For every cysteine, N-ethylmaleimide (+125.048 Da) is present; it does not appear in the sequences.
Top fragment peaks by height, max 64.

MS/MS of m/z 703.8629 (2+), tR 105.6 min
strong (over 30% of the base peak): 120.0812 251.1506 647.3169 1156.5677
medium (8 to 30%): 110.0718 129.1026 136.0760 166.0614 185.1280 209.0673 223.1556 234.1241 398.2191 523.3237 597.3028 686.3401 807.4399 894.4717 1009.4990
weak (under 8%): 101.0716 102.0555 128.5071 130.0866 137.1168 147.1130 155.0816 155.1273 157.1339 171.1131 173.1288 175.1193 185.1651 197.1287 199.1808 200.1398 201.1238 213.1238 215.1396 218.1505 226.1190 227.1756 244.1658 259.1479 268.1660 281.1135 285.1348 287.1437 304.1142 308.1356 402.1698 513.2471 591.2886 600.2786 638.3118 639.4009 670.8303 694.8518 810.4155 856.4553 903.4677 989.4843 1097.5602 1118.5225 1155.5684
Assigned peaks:
y1: 185.1280
y4: 597.3028
y6: 807.4399
y7: 894.4717
y8: 1009.4990
y9: 1156.5677
y10(2+): 647.3169
b2: 251.1506
b3: 398.2191
b4: 513.2471
b5: 600.2786
b7: 810.4155
y10-H2O(2+): 638.3118
a2: 223.1556
p-H2O(2+): 694.8518
int(HF): 285.1348
imm E: 102.0555
imm H: 110.0718
imm F: 120.0812
Top hit: LHFDSPIPWER[+10.0083] - 99%
Chemical formula: C60[13C]6H93N13[15N]4O17 | Monoisotopic mass: 1405.7018 Da | Precursor error: +6.7 ppm | Bonds covered: 7 of 10 | Observed mass: 1405.711 Da | Stretches of unproven order: P6-I7, P8-E10

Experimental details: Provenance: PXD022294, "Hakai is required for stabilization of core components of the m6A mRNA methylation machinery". Sample from Drosophila melanogaster. Recorded for this sample: strain: S2R+; material: cells; silac mix: Hakai knockdown (heavy) vs lacZ control knockdown (light), forward. Proteins were subjected to digestion with trypsin. Fragment spectra were generated by HCD and measured on Q Exactive Plus.